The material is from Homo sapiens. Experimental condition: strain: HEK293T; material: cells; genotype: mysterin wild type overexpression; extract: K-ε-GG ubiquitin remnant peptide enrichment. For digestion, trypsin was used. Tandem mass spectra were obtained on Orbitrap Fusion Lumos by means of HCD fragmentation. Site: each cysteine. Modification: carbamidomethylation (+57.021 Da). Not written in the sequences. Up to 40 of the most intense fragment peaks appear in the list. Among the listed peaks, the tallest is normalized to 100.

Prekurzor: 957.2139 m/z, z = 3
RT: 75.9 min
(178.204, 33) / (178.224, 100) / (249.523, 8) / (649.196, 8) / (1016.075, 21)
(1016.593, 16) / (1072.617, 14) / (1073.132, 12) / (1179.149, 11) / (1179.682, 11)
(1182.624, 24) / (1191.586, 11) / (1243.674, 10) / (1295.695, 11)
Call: VTIAQGGVLPNIQAVLLPK[+114.0429]K[+114.0429]TESHK
How sure: 30%
Peak annotations: 1016.075 [y(16)++] | 1072.617 [y(17)++] | 1182.624 [y(8)+] | 1295.695 [y(9)+]